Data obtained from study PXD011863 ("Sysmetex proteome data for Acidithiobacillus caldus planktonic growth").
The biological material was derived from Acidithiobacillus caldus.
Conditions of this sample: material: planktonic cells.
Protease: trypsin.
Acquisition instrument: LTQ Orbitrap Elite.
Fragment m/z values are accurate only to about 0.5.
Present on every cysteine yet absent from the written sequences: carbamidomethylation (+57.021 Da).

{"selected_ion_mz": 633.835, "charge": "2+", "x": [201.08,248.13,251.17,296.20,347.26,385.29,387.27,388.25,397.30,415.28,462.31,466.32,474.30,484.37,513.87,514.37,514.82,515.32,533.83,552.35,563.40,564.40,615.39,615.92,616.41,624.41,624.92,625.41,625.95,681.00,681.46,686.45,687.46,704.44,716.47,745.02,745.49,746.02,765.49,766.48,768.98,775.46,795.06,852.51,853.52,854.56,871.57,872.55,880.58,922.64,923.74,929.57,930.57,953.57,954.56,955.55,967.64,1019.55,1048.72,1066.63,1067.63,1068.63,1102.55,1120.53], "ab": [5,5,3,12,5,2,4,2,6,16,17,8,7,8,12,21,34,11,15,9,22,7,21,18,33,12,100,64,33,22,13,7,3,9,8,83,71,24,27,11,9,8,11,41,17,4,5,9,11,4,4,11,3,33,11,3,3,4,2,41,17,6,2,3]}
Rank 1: VTLTSMATDVTK
Estimated probability: 99%
Molecular formula: C53H95N13O20S | Calculated mass: 1265.6537 Da | Matched intensity: 45% | Bond coverage: 9 of 11 | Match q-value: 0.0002 | Precursor neutral mass: 1265.655 Da | Order not shown by the fragments: V1-T2, M6-A7
Identified fragments:
| m/z | ion |
|---|---|
| 201.08 | b2 |
| 248.13 | y2 |
| 296.20 | b3-H2O |
| 347.26 | y3 |
| 387.27 | a4 |
| 397.30 | b4-H2O |
| 415.28 | b4 |
| 462.31 | y4 |
| 474.30 | a5 |
| 484.37 | b5-H2O |
| 533.83 | y10²⁺ |
| 563.40 | y5 |
| 564.40 | y5 isotope |
| 615.39 | b6-H2O |
| 624.92 | p-H2O²⁺ |
| 686.45 | b7-H2O |
| 704.44 | b7 |
| 765.49 | y7 |
| 766.48 | y7 isotope |
| 852.51 | y8 |
| 853.52 | y8 isotope |
| 953.57 | y9 |
| 954.56 | y9 isotope |
| 1019.55 | b10 |
| 1048.72 | y10-H2O |
| 1066.63 | y10 |
| 1067.63 | y10 isotope |
| 1102.55 | b11-H2O |
| 1120.53 | b11 |